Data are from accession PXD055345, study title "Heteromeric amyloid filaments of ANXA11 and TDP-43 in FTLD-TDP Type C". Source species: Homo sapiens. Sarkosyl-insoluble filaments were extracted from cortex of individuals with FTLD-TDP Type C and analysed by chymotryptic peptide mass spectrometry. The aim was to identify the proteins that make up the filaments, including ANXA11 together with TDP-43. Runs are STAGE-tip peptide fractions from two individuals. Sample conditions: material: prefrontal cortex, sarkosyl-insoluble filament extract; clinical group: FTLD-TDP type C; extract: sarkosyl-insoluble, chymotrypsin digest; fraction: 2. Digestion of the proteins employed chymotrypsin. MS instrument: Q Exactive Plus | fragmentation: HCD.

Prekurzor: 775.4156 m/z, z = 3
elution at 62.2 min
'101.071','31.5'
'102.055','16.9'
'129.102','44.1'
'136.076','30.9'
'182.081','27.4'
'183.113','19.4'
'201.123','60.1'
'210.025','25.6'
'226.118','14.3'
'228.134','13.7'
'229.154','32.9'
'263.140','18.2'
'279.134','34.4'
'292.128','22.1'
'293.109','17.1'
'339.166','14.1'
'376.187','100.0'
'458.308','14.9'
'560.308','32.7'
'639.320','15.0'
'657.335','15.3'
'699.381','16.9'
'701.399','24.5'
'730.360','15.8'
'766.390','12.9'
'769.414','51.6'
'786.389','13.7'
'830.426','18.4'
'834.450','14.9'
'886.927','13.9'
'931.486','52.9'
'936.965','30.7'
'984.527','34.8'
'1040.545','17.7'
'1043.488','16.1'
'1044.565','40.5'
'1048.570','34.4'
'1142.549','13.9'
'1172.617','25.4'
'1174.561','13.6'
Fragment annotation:
458.308	y4
701.399	y6 +NE
830.426	y7 +E
931.486	y8 +T
1044.565	y9 +L
1172.617	y10 +Q
834.450	y15^2
984.527	y18^2 +GSR
1048.570	y19^2 +Q
699.381	y19^3
657.335	b6
339.166	b3-H2O
639.320	b6-H2O
102.055	a1
201.123	a2
769.414	p-H2O^3
228.134	int VQ
101.071	immonium Q
Plausible peptides:
1. EVQGSRPGKNVQLTENEIRGL	probable, 90%
Modified residues: none
Molecular formula: C97H166N32O34
Calculated monoisotopic mass: 2323.2244 Da
Intensity explained: 47%
Backbone bonds with an ion: 9 of 20
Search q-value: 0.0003
Source protein: Serine/threonine-protein phosphatase PP1-alpha catalytic subunit (PPP1CA, P62136)
Protein positions: 18-38
Species: Homo sapiens
Neutral mass: 2323.225 Da
Residues whose order the peaks leave open: E1-V2, G4-R6, P7-V11, N16-E17, I18-L21